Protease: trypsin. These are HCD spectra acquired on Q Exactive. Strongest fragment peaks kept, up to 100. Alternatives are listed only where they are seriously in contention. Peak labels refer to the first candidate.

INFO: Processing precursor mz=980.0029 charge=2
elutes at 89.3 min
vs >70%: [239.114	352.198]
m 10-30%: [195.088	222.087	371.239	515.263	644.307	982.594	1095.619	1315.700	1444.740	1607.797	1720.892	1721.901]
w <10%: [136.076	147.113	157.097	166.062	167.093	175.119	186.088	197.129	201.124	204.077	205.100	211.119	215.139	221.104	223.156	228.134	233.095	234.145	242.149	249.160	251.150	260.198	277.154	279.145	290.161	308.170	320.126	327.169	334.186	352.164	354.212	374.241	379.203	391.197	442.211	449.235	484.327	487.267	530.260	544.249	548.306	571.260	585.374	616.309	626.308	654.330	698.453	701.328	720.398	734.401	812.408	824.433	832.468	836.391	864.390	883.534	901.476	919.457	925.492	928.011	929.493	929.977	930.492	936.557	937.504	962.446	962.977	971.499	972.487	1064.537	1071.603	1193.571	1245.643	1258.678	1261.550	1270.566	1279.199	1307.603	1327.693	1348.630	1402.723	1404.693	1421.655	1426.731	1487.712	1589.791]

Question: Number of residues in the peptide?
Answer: 17 amino acid residues.

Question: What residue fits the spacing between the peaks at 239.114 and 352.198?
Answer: A residue mass of 113.084, that of leucine or isoleucine (L/I), matches the observed gap of 113.084.

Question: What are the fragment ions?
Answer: y1 +R 175.119 | y3 +PV 371.239 | y4 +L 484.327 | y5 +T 585.374 | y6 +I 698.453 | y8 +GQ 883.534 | y10 +DP 1095.619 | y10++ 548.306 | y11 +Y 1258.678 | y12 +G 1315.700 | y13 +E 1444.740 | y14 +Y 1607.797 | y15 +L 1720.892 | y16++ +H 929.493 | b2 +TH 239.114 | b3 +L 352.198 | b4 +Y 515.263 | b5 +E 644.307 | b6 +G 701.328 | b7 +Y 864.390 | b11 1261.550 | y3-NH3 354.212 | y13-H2O 1426.731 | y14-H2O 1589.791 | b2-H2O 221.104 | b3-H2O 334.186 | a2 211.119 | a4 487.267 | a5 616.309 | a7 836.391 | prec-NH3++ 971.499 | internal GQ 186.088 | internal PV 197.129 | internal IT 215.139 | internal HL-CO 223.156 | internal QI 242.149 | internal LY-CO 249.160 | internal HL 251.150 | internal LY 277.154 | Imm-Y 136.076 | y15 13C 1721.901

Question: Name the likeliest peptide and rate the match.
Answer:
1. THLYEGYDPGQITLPVR, 99%

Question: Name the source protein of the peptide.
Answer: Purine nucleoside phosphorylase (NEMVEDRAFT_v1g207799, A7S700), residues 96 to 112.

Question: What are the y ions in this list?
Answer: y1, y3, y4, y5, y6, y8, y10, y11, y12, y13, y14, y15 and y16.